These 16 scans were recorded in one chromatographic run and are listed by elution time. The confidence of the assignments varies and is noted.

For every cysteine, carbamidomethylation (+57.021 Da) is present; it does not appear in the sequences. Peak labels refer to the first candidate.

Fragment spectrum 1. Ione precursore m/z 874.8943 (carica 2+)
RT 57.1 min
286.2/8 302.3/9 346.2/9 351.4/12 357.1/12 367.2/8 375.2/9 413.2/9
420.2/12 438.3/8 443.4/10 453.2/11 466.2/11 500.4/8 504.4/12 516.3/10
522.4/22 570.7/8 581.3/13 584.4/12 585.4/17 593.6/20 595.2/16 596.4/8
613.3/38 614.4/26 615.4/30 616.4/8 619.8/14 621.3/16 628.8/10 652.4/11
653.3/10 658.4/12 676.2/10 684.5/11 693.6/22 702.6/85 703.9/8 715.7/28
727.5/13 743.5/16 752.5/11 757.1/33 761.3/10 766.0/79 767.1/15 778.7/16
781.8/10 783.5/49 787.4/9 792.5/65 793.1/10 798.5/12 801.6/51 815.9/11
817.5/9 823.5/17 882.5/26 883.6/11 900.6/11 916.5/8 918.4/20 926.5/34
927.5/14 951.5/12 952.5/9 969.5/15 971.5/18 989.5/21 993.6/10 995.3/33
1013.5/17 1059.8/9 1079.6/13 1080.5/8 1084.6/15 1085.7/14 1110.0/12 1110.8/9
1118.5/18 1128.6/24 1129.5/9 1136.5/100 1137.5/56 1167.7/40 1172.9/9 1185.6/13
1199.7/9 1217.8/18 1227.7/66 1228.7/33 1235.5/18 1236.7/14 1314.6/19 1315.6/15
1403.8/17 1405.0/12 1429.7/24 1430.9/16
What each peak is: y5 = 522.4; y6 = 621.3; y10 = 951.5; y11 = 1079.6; y12 = 1136.5; y13 = 1235.5; y15 = 1403.8; y15++ = 702.6; b3 = 346.2; b6 = 613.3; b8 = 798.5; b10 = 926.5; b11 = 1013.5; b12 = 1128.6; b13 = 1227.7; b14 = 1314.6; b15 = 1429.7; b16++ = 766.0; b17++ = 801.6; y12-H2O = 1118.5; b6-H2O = 595.2; b7-H2O = 652.4; a6 = 585.4; b6-H2O 13C = 596.4; b10 13C = 927.5; y10 13C = 952.5; y11 13C = 1080.5; b12 13C = 1129.5; y12 13C = 1137.5; b13 13C = 1228.7; y13 13C = 1236.7; b14 13C = 1315.6; y15 13C = 1405.0; b15 13C = 1430.9
Plausible peptides:
- TDEPAVGKGASDVSDTAE, probability 99%
Protein's organism: Schizosaccharomyces pombe
Measured neutral mass: 1747.774 Da

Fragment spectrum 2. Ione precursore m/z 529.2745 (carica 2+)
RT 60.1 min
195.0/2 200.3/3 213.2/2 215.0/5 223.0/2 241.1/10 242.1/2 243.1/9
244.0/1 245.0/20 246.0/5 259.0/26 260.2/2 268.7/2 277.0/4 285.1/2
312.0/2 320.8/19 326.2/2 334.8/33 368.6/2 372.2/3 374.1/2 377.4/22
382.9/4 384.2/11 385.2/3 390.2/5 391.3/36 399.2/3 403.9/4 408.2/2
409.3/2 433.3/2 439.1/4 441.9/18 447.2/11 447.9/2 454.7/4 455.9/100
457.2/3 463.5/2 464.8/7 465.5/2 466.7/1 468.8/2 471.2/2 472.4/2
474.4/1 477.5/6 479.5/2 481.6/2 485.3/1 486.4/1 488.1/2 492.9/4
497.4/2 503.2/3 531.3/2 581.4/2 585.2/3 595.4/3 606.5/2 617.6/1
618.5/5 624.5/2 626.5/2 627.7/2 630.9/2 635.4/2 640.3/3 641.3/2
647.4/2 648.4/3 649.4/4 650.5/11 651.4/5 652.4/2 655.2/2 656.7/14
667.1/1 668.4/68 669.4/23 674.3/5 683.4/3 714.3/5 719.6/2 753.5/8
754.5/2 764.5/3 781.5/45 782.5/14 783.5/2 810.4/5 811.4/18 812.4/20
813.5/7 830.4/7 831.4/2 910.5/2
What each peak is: y2 = 277.0; y3 = 390.2; y5 = 674.3; y6 = 830.4; b3 = 384.2; b4 = 531.3; b5 = 668.4; b5++ = 334.8; b6 = 781.5; b6++ = 391.3; b7 = 910.5; b7++ = 455.9; y2-H2O = 259.0; y3-H2O = 372.2; y6-H2O = 812.4; b5-H2O = 650.5; b6-NH3 = 764.5; a2 = 200.3; b3 13C = 385.2; b5 13C = 669.4; b6 13C = 782.5; y6 13C = 831.4
Plausible peptides:
- NLRFHIEE, probability 99%
Protein's organism: Schizosaccharomyces pombe
Measured neutral mass: 1056.534 Da

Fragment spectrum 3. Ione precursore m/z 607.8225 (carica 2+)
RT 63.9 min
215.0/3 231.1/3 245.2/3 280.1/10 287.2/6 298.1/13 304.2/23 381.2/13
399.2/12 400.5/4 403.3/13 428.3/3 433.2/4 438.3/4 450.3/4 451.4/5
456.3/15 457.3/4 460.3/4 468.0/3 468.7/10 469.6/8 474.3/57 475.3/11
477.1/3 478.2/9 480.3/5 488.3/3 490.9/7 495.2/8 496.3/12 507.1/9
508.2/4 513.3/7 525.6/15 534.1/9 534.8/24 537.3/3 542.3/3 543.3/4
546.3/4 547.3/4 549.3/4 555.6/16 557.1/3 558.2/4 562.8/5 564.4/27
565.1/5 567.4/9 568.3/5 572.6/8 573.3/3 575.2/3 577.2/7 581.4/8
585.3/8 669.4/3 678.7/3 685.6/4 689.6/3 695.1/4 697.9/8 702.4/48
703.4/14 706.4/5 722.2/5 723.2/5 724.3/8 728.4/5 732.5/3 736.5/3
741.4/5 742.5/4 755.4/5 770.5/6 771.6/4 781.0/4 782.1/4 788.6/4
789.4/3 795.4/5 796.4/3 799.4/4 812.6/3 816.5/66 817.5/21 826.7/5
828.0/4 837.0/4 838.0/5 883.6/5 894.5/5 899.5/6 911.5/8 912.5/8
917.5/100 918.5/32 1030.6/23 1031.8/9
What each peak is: y2 = 304.2; y3 = 403.3; y4 = 474.3; y6 = 702.4; y7 = 816.5; y8 = 917.5; y9 = 1030.6; y10++ = 564.4; b3 = 298.1; b4 = 399.2; b5 = 513.3; b7 = 741.4; b9 = 911.5; y2-NH3 = 287.2; y4-H2O = 456.3; y5-H2O = 585.3; y7-NH3 = 799.4; y8-H2O = 899.5; b3-H2O = 280.1; b4-H2O = 381.2; b5-H2O = 495.2; b5-NH3 = 496.3; b7-NH3 = 724.3; b8-NH3 = 795.4; b9-NH3 = 894.5; y4 13C = 475.3; y6 13C = 703.4; b8-NH3 13C = 796.4; y7 13C = 817.5; y8 13C = 918.5; y9 13C = 1031.8
Plausible peptides:
- SPITNVEAVRE, probability 99%
Protein's organism: Schizosaccharomyces pombe
Measured neutral mass: 1213.630 Da

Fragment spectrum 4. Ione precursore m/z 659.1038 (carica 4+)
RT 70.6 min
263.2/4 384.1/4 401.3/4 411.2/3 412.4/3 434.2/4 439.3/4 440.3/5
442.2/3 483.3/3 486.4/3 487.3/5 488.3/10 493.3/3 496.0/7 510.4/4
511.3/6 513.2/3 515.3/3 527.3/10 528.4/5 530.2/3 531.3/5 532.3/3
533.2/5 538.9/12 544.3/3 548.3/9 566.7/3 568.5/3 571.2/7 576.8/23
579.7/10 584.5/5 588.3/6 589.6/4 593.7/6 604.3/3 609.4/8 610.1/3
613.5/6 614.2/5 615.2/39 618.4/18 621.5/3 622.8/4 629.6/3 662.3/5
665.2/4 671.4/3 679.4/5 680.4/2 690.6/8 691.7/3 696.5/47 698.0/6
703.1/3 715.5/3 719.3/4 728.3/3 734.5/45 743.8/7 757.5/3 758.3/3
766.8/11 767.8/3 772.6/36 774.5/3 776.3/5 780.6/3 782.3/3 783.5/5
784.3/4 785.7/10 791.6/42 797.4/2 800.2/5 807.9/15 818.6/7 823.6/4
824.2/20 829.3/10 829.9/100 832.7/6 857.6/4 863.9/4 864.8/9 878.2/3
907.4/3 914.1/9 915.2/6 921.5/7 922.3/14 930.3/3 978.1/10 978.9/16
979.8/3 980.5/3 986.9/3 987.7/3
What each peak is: y2 = 263.2; y4 = 434.2; y8 = 907.4; b4 = 412.4; b5 = 527.3; b7 = 783.5; b14++ = 807.9; b14+++ = 538.9; b16+++ = 615.2; b17++ = 978.1; b18+++ = 696.5; b20+++ = 772.6; b21+++ = 791.6; y5 or b10++ = 548.3; b19+++ or b13-H2O++ = 734.5; b22+++ or y22-H2O+++ = 829.9; b5 13C = 528.4
Plausible peptides:
- KVIADKKIKAQVYQIDLMNNGDE, probability 99%
Protein's organism: Schizosaccharomyces pombe
Measured neutral mass: 2632.386 Da

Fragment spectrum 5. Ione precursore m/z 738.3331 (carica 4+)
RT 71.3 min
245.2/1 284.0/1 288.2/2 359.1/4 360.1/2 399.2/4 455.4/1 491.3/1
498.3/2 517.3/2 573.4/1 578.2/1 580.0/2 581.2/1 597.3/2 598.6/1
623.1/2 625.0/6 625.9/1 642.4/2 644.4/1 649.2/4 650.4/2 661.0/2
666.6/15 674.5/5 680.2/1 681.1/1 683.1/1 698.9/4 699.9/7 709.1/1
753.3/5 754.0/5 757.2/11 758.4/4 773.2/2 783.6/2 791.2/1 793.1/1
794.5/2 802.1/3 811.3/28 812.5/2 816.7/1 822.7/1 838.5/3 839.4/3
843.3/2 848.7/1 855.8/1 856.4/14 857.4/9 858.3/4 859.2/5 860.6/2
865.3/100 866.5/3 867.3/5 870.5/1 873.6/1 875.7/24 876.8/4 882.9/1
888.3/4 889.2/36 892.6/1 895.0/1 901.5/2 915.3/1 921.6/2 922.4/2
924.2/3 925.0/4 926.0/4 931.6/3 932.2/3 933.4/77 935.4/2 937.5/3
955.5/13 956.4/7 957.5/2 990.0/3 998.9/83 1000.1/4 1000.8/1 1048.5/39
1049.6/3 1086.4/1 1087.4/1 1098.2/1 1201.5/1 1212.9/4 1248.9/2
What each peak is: y10++ = 625.0; y11++ = 674.5; y14++ = 811.3; y15++ = 875.7; y16++ = 933.4; b3 = 288.2; b4 = 359.1; b8 = 757.2; b9 = 856.4; b10 = 955.5; b9-H2O = 838.5; b10-H2O = 937.5; b8 13C = 758.4; b9 13C = 857.4; b10 13C = 956.4
Plausible peptides:
- TGEAPADDVVMDEDASVSQVQRHHVEE, probability 99%
Protein's organism: Schizosaccharomyces pombe
Measured neutral mass: 2949.303 Da

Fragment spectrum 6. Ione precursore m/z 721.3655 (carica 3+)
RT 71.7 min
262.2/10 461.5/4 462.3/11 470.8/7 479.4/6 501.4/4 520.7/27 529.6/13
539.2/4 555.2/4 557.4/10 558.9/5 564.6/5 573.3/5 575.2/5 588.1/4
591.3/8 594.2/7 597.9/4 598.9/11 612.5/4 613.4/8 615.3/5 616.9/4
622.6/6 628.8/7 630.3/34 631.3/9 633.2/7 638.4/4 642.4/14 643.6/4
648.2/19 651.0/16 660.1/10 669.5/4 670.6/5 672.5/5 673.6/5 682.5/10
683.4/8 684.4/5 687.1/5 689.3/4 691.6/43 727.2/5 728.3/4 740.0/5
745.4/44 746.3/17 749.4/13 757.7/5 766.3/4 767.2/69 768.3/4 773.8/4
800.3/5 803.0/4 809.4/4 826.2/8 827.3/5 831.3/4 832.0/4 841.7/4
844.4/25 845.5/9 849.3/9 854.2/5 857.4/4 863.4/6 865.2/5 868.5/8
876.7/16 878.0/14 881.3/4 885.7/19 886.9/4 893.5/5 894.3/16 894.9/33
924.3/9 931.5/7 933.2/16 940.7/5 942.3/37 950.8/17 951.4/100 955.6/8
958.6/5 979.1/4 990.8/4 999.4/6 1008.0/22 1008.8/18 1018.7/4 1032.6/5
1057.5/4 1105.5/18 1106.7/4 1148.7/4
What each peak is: y2 = 262.2; y6 = 630.3; y7 = 745.4; y8 = 844.4; y9 = 931.5; y11 = 1105.5; b5 = 501.4; b7 = 669.5; b9 = 857.4; b10 = 958.6; b11 = 1057.5; b11++ = 529.6; b14++ = 660.1; b16++ = 767.2; b19++ = 894.9; b20++ = 951.4; b21++ = 1008.0; b14-H2O++ = 651.0; b19-H2O++ = 885.7; y6 13C = 631.3; y7 13C = 746.3; y8 13C = 845.5; y11 13C = 1106.7
Plausible peptides:
- ISTKAPASTTVSSSVDPGTINE, probability 99%
Protein's organism: Schizosaccharomyces pombe
Measured neutral mass: 2161.075 Da

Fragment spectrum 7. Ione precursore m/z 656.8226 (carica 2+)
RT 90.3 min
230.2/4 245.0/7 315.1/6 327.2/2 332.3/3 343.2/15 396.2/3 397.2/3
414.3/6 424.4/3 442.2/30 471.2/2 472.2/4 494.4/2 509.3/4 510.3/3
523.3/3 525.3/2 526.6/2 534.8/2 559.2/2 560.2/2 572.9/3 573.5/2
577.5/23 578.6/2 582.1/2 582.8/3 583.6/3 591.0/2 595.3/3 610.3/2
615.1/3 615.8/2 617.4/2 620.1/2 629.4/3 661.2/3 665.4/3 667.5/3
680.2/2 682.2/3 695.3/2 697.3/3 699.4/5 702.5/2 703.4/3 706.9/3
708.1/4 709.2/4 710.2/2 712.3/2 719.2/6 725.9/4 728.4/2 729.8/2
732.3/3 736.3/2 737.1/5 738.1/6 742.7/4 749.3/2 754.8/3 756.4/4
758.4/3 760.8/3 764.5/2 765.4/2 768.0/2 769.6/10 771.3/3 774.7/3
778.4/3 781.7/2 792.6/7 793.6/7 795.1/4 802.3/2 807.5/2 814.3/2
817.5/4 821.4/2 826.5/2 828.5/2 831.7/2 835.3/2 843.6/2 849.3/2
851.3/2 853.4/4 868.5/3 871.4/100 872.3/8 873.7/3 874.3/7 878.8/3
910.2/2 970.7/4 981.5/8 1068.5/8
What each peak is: y2 = 245.0; y3 = 332.3; y6 = 559.2; y10 = 871.4; b4 = 343.2; b5 = 442.2; b12 = 981.5; b13 = 1068.5; y9-H2O = 756.4; b9-H2O = 736.3; a5 = 414.3; y10 13C = 872.3
Plausible peptides:
- DGGIVPGASVGASPE, probability 99%
Protein's organism: Schizosaccharomyces pombe
Measured neutral mass: 1311.631 Da

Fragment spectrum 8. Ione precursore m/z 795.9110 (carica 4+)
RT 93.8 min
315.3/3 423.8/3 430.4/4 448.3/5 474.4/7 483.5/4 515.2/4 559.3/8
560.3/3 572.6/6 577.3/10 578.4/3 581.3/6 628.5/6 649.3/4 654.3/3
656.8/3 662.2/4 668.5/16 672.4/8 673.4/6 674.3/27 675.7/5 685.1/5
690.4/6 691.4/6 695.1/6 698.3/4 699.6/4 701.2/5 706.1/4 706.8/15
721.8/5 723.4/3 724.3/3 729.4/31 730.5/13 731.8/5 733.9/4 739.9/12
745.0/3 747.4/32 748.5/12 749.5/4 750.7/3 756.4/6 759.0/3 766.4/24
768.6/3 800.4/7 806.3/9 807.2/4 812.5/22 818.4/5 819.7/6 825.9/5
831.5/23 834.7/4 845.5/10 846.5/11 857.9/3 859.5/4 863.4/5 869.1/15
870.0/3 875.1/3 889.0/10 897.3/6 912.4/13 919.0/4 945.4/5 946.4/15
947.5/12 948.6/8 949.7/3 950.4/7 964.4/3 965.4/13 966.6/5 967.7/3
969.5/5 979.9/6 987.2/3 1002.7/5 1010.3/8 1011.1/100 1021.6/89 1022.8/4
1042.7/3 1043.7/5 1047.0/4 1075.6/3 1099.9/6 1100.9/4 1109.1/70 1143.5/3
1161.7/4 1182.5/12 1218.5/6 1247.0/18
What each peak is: y4 = 448.3; y5 = 577.3; y6 = 690.4; y7 = 747.4; y8 = 818.4; y9 = 965.4; y11 = 1161.7; b15++ = 845.5; b16++ = 889.0; b17++ = 946.4; b18++ = 1010.3; b18+++ = 674.3; b19+++ = 706.8; b20++ = 1109.1; b21++ = 1182.5; b23+++ = 831.5; b24+++ = 869.1; b28+++ = 1021.6; y7-H2O = 729.4; y5 13C = 578.4; y7-H2O 13C = 730.5; y7 13C = 748.5
Plausible peptides:
- INSIGIRARFNQATFSNEPVFAGLEDGRT, probability 99%
Protein's organism: Schizosaccharomyces pombe
Measured neutral mass: 3179.615 Da

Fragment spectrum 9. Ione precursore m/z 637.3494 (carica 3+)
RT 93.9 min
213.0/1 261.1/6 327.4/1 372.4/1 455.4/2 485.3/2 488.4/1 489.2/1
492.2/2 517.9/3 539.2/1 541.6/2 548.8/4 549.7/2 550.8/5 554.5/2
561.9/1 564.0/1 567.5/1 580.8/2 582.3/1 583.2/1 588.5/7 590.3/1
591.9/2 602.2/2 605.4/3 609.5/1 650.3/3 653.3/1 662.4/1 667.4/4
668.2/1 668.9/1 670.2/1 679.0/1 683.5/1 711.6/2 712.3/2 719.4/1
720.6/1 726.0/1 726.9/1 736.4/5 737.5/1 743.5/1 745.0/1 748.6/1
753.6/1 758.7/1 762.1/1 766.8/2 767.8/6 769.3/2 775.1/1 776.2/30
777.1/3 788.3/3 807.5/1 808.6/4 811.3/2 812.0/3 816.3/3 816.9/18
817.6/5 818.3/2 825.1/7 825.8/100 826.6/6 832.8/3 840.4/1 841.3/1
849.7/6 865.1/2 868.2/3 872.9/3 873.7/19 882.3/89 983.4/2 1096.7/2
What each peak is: y2 = 261.1; y7 = 788.3; y16++ = 849.7; b6 = 667.4; b15++ = 776.2; b16++ = 825.8; b17++ = 882.3; b6-NH3 = 650.3; b16-NH3++ or b16-H2O++ = 816.9
Plausible peptides:
- IVNLNLPDGSVRSGQVLE, probability 99%
Protein's organism: Schizosaccharomyces pombe
Measured neutral mass: 1909.026 Da

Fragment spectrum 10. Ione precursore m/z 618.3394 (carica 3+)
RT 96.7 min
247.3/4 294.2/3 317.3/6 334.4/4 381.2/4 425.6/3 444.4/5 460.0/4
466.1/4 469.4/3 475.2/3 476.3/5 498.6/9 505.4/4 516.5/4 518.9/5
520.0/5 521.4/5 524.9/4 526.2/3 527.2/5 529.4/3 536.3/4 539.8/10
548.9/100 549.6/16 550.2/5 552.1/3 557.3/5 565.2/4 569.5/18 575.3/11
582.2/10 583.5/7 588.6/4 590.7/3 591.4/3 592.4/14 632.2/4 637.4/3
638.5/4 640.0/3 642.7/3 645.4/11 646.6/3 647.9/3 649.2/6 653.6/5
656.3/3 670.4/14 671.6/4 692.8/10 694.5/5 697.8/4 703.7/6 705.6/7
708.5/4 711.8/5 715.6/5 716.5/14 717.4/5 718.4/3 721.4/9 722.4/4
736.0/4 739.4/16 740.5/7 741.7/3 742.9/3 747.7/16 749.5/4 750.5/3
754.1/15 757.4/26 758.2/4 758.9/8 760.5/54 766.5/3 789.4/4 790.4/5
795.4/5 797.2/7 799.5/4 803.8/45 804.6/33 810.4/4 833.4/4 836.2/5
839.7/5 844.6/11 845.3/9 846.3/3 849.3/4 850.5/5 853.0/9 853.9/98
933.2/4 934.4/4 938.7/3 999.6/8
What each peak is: y5 = 645.4; y6 = 716.5; y9 = 999.6; y10++ = 548.9; y11++ = 592.4; b4 = 444.4; b5 = 557.3; b6 = 670.4; b7 = 757.4; b11++ = 569.5; b14++ = 747.7; b16++ = 853.9; b7-H2O = 739.4; b16-H2O++ = 844.6; b15++ or y15-H2O++ = 803.8; y5 13C = 646.6; b6 13C = 671.6; y6 13C = 717.4; b7 13C = 758.2
Plausible peptides:
- TQDVILSPPVSAERIVE, probability 99%
Protein's organism: Schizosaccharomyces pombe
Measured neutral mass: 1851.996 Da

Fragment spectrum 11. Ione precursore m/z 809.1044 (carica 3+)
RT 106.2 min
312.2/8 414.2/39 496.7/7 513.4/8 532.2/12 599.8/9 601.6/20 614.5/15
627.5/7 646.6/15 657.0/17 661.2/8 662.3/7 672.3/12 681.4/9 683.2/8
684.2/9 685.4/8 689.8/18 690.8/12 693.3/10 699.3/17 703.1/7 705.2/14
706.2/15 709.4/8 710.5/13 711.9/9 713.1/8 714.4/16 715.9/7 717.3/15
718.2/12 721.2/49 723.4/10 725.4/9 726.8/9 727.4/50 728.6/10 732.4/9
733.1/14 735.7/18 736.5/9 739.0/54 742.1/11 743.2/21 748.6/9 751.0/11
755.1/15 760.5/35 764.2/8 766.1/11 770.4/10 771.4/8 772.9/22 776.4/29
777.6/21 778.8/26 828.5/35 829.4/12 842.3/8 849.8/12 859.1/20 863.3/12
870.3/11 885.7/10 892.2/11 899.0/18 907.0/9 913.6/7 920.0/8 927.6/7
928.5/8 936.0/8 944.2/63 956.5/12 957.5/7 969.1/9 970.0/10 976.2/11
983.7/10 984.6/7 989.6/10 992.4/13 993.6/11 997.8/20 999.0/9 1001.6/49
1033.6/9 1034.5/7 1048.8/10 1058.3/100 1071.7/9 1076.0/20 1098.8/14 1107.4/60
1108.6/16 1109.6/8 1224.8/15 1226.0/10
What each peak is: y3 = 414.2; y4 = 513.4; y5 = 614.5; y6 = 727.4; y7 = 828.5; y8 = 956.5; y13++ = 751.0; y20++ = 1107.4; b3 = 312.2; b7 = 710.5; b12 = 1224.8; b14++ = 735.7; b21+++ = 760.5; y6-H2O = 709.4; y6 13C = 728.6; y7 13C = 829.4; y8 13C = 957.5; b12 13C = 1226.0
Plausible peptides:
- VLVLDGLKSLADMNKTLTVHEE, probability 99%
Protein's organism: Schizosaccharomyces pombe
Measured neutral mass: 2424.291 Da

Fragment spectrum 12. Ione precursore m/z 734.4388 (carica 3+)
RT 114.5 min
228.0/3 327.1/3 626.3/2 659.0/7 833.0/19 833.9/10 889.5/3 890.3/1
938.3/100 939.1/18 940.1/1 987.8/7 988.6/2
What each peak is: y15++ = 833.0; y16++ = 889.5; y17++ = 938.3; y18++ = 987.8; y18+++ = 659.0; b2 = 228.0; b3 = 327.1
Plausible peptides:
- INVPIPLPNVSSNVLRKVLE, probability 60%
Measured neutral mass: 2200.295 Da

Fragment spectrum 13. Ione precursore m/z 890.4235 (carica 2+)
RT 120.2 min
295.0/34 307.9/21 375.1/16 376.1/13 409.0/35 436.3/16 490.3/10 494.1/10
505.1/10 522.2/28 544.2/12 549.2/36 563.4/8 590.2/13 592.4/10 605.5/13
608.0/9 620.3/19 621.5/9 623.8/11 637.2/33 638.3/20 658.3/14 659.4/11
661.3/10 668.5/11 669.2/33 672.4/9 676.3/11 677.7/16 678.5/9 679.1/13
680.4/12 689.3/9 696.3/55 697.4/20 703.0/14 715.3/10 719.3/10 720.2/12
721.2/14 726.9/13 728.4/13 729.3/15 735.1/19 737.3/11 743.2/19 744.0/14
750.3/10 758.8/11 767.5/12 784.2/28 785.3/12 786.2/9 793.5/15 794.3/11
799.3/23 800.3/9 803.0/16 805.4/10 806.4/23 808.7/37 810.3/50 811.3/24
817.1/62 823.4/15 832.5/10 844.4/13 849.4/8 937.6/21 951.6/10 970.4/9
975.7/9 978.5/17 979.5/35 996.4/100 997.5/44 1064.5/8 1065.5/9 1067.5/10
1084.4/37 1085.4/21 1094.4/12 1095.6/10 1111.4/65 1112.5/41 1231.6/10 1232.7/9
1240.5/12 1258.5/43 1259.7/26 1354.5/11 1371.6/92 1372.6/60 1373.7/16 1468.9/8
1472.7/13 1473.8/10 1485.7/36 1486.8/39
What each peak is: y2 = 295.0; y3 = 409.0; y4 = 522.2; y5 = 669.2; y6 = 784.2; y8 = 970.4; y9 = 1084.4; y10 = 1231.6; y12 = 1472.7; b2 = 307.9; b3 = 436.3; b4 = 549.2; b5 = 696.3; b6 = 810.3; b8 = 996.4; b9 = 1111.4; b10 = 1258.5; b11 = 1371.6; b12 = 1485.7; b8-H2O = 978.5; b9-NH3 = 1094.4; b10-H2O = 1240.5; b11-NH3 = 1354.5; y13++ or b13++ = 817.1; b5 13C = 697.4; y6 13C = 785.3; b6 13C = 811.3; b8 13C = 997.5; y9 13C = 1085.4; b9-NH3 13C = 1095.6; b9 13C = 1112.5; y10 13C = 1232.7; b10 13C = 1259.7; b11 13C = 1372.6; y12 13C = 1473.8; b12 13C = 1486.8
Plausible peptides:
- FCKLFNSVDFLNFE, probability 99%
Protein's organism: Schizosaccharomyces pombe
Measured neutral mass: 1778.832 Da

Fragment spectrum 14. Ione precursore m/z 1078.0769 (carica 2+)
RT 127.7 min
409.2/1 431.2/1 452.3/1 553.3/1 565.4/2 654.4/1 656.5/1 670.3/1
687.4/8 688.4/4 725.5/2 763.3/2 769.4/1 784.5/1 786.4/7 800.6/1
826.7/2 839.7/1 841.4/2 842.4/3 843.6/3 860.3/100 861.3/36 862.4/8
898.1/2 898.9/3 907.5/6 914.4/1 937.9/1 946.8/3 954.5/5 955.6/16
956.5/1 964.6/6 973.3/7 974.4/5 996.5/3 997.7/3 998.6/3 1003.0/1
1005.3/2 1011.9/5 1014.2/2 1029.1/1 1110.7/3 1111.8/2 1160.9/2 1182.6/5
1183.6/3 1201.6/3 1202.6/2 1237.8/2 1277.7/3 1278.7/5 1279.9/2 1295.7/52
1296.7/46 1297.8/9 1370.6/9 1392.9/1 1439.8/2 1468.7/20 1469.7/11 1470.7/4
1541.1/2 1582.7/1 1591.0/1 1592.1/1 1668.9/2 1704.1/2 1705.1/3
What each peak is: y7 = 763.3; y8 = 860.3; y9 = 973.3; y11 = 1201.6; y14 = 1468.7; b6 = 687.4; b9 = 954.5; b11 = 1182.6; b12 = 1295.7; b16 = 1704.1; y8-H2O = 842.4; b12-H2O = 1277.7; b12-NH3 = 1278.7; b6 13C = 688.4; y8 13C = 861.3; y11 13C = 1202.6; b12 13C = 1296.7; y14 13C = 1469.7
Plausible peptides:
- NALKFLPGLDILPPTIGSCE, probability 90%
Protein's organism: Schizosaccharomyces pombe
Measured neutral mass: 2154.139 Da

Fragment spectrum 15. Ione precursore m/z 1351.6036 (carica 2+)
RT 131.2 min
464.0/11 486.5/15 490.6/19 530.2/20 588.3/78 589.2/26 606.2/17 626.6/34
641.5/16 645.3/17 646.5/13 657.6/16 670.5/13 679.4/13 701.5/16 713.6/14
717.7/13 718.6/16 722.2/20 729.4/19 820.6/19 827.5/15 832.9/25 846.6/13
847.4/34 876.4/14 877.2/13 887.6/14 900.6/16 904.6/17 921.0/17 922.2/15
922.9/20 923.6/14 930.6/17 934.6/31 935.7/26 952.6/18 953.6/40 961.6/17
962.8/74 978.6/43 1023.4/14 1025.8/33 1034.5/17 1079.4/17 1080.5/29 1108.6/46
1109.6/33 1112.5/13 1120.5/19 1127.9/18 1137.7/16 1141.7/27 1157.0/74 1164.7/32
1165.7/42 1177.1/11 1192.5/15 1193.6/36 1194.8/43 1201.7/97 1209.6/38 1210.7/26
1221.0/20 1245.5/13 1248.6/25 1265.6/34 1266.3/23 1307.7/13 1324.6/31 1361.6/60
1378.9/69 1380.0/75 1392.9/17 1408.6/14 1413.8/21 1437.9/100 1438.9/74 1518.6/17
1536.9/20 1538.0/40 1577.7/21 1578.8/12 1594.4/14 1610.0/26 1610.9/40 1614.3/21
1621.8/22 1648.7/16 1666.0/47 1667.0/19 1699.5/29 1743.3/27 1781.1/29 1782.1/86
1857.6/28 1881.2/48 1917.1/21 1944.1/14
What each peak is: y4 = 486.5; y7 = 846.6; y8 = 961.6; y9 = 1108.6; y10 = 1209.6; y11 = 1324.6; y12 = 1437.9; y13 = 1536.9; y14 = 1666.0; y15 = 1781.1; y16 = 1944.1; b6 = 645.3; b11 = 1265.6; b12 = 1378.9; y11-NH3 = 1307.7; b8-H2O = 904.6; b11-NH3 = 1248.6; b14-NH3 = 1577.7; y9 13C = 1109.6; y10 13C = 1210.7; y12 13C = 1438.9; b14-NH3 13C = 1578.8; y14 13C = 1667.0
Plausible peptides:
- DSVIETNYDEVIDTFDDMNLKPE, probability 99%
Protein's organism: Schizosaccharomyces pombe
Measured neutral mass: 2701.193 Da

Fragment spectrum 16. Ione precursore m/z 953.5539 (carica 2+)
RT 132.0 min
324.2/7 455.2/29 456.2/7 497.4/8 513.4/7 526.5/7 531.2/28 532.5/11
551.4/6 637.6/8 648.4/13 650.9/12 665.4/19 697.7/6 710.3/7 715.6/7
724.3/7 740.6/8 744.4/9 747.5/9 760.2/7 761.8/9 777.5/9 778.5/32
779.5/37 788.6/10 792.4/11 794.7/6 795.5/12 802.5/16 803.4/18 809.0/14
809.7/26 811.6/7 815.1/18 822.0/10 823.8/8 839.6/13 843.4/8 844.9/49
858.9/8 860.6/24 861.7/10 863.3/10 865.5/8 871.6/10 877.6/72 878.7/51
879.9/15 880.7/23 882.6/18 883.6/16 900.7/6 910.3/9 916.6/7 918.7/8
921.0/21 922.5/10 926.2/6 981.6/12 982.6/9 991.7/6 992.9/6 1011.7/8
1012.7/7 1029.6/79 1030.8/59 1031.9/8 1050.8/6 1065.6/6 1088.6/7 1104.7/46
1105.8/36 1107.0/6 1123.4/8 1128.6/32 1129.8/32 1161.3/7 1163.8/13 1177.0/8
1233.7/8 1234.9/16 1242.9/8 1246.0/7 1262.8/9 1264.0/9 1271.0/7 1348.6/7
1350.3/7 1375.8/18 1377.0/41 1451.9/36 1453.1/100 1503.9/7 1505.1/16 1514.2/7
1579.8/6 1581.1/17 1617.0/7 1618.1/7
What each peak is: y5 = 531.2; y7 = 715.6; y8 = 802.5; y10 = 1029.6; y11 = 1128.6; y14 = 1451.9; y15 = 1579.8; b4 = 455.2; b6 = 665.4; b7 = 778.5; b8 = 877.6; b9 = 991.7; b10 = 1104.7; b12 = 1262.8; b13 = 1375.8; b14 = 1503.9; b15 = 1617.0; y10-H2O = 1011.7; b6-NH3 = 648.4; b8-NH3 = 860.6; b4 13C = 456.2; b8-NH3 13C = 861.7; b8 13C = 878.7; y10 13C = 1030.8; b10 13C = 1105.8; b12 13C = 1264.0; b15 13C = 1618.1
Plausible peptides:
- NVLQPLLVNISAIQLAAE, probability 99%
Protein's organism: Schizosaccharomyces pombe
Measured neutral mass: 1905.093 Da

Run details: Sample: Schizosaccharomyces pombe OY26. Experimental condition: strain: oy26; material: whole cell lysate; extract: in-gel digest with GluC. Proteins were subjected to digestion with Glu-C. Fragmentation by CID; spectra measured on LTQ Orbitrap Elite. Low-resolution MS/MS; allow 0.5 m/z on fragment masses.